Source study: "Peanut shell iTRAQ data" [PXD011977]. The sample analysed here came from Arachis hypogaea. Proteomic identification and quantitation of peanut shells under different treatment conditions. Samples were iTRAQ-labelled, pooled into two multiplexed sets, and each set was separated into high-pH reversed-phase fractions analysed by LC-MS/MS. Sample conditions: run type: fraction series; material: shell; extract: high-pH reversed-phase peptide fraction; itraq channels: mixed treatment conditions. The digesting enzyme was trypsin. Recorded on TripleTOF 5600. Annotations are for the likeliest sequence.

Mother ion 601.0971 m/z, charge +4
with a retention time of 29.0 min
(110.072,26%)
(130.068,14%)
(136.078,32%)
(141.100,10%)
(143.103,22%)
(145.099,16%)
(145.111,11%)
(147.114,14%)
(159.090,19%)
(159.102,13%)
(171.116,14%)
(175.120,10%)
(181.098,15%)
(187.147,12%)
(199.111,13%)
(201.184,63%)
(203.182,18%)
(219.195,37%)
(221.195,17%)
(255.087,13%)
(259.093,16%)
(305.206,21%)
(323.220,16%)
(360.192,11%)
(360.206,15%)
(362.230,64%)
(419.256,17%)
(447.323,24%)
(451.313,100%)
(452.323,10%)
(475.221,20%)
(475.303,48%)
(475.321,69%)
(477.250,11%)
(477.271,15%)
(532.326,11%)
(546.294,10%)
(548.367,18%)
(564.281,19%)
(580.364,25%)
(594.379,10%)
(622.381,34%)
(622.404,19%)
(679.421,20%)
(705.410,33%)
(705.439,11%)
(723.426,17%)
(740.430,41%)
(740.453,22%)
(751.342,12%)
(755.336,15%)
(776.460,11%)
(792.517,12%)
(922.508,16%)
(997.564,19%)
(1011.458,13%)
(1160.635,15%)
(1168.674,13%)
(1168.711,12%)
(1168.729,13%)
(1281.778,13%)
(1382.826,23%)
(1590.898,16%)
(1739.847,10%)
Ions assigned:
136.078 → imm(Y)
362.230 → b(1)
447.323 → a(2)
451.313 → y(1)
475.321 → b(2)
532.326 → y(6)-H2O++
548.367 → y(2)
594.379 → a(3)
622.381 → b(3)
705.410 → b(4)-H2O
723.426 → b(4)
740.453 → y(10)++
776.460 → b(5)-H2O
922.508 → b(6)
1168.711 → y(7)
1281.778 → y(8)
1382.826 → y(9)
1590.898 → y(11)-NH3
Top hit: (itraq8)-GLFTAQPTLSTLYRPK(itraq8)
Confidence: 99%
Molecular formula: C97[13C]14H181N27[15N]2O29
Precursor mass error: -16.5 ppm
Bond coverage: 10 of 15
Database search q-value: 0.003
Source protein: SKI-interacting protein SKIP SNW domain-containing protein (Ahy_B05g074755, A0A444YZQ5)
Precursor neutral mass: 2400.359 Da
Termini: one end was not made by the enzyme
Order not fixed by the main ion series: A5-Q6, S10-R14